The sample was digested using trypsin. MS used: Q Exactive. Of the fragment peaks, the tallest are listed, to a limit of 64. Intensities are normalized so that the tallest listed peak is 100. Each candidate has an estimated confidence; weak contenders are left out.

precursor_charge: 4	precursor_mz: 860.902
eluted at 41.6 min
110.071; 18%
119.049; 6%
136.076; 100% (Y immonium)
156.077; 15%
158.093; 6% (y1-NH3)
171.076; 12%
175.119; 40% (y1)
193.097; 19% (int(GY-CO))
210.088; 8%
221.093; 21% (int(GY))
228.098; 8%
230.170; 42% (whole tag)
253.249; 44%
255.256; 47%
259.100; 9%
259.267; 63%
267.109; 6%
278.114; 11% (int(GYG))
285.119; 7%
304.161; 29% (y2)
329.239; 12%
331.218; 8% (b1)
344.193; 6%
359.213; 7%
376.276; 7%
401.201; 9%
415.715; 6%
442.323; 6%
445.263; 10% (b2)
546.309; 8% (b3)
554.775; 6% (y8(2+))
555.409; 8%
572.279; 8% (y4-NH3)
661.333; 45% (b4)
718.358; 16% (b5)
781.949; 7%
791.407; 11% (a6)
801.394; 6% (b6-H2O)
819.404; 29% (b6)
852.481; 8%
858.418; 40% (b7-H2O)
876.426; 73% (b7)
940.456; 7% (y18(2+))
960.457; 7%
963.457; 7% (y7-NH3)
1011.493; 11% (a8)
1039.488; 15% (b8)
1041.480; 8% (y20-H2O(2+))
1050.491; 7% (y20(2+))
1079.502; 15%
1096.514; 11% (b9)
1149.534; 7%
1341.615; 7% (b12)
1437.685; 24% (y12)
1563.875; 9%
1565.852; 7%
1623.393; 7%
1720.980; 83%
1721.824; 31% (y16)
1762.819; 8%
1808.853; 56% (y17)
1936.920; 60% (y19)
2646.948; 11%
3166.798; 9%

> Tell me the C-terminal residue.
Arginine, i.e. R.

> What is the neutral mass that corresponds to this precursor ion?
Computed: 3439.579 Da. Method: (m/z − 1.00728) × 4.

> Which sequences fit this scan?
(tmt)-TNTDGTGYGSTGYGASGGGIGNTGQEYVREER
Match probability: 0.99
Lower-ranked matches: none found